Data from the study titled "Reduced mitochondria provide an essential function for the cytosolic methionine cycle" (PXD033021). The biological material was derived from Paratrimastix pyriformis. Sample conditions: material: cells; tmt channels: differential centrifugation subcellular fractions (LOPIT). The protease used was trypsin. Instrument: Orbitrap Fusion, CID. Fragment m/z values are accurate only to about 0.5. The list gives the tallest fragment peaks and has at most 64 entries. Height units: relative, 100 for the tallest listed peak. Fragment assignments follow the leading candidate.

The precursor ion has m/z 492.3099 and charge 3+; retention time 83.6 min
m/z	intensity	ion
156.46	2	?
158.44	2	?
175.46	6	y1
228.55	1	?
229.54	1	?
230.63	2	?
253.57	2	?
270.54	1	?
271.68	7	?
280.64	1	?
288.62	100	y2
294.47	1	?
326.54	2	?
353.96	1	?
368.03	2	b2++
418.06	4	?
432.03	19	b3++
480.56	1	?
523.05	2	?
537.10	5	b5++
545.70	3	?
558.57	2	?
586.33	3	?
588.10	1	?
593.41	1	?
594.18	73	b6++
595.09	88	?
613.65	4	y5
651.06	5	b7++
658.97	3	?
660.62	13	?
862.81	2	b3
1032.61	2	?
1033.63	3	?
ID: (tmt)-K(tmt)FQPLDLR
P(correct): 99%
Alternatives: none
Modifications: a TMT 6/10/11-plex tag on the N-terminus and a TMT 6/10/11-plex tag on K1
Formula: C63[13C]8H117N15[15N]2O16
Precursor mass error: +0.4 ppm
Matched intensity: 59%
Taxon: Paratrimastix pyriformis
Neutral mass: 1473.908 Da
Stretches of unproven order: K1-F2, P4-L5